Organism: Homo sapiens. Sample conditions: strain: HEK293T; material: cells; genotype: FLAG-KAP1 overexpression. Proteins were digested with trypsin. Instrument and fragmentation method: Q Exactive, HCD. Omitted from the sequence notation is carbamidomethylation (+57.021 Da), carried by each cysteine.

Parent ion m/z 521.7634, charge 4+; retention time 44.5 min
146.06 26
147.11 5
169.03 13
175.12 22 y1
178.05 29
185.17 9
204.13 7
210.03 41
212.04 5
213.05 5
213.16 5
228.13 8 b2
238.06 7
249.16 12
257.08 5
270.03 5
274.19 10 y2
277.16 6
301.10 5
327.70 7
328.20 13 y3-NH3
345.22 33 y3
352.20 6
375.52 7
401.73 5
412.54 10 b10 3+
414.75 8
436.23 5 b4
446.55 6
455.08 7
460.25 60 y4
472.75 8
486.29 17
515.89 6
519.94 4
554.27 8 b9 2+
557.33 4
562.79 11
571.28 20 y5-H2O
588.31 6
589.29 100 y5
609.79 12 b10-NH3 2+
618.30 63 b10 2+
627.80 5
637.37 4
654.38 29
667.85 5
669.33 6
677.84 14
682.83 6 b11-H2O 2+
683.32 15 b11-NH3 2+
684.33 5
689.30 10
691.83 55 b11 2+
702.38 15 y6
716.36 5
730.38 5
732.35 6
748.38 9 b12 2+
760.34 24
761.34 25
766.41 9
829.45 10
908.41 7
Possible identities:
#1 LNAHKDHQYQFLEDAVR (confidence 99%)
Precursor mass error: +0.5 ppm | Bonds covered: 10 of 16 | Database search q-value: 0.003 | Stretches of unproven order: L1-N2, A3-H4, K5-Y9